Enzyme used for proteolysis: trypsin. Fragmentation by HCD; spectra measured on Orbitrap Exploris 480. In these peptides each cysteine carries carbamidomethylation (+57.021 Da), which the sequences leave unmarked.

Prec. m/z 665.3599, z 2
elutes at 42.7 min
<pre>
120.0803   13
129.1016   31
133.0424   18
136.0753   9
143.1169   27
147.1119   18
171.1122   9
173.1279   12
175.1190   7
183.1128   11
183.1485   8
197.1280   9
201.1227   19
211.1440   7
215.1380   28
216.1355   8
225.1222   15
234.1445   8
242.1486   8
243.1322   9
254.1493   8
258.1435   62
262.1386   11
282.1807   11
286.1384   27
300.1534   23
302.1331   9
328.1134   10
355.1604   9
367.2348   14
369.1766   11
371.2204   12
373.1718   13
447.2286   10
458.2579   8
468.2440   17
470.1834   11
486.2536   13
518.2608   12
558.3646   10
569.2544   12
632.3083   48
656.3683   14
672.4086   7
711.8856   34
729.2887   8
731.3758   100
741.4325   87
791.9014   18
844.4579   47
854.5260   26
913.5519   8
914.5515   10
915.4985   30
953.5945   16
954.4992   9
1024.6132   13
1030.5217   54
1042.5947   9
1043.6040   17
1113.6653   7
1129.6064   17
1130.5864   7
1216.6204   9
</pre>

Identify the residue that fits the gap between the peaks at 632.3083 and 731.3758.
Observed 99.0675, residue mass 99.0684, matched to valine (V).

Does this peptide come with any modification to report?
No, none to report.

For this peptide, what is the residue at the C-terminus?
Arginine, symbol R.

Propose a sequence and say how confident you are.
LSVDAIVNAANSR, 99%

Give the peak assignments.
173.1279 a2 | 175.1190 y1 | 183.1128 b2-H2O | 201.1227 b2 | 282.1807 b3-H2O | 286.1384 internal VDA | 300.1534 internal DAI | 302.1331 internal SVD | 373.1718 internal SVDA | 447.2286 y4 | 458.2579 a5 | 468.2440 b5-H2O | 486.2536 b5 | 518.2608 y5 | 632.3083 y6 | 731.3758 y7 | 844.4579 y8 | 915.4985 y9 | 1030.5217 y10 | 1216.6204 y12

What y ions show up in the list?
y1, y4, y5, y6, y7, y8, y9, y10 and y12.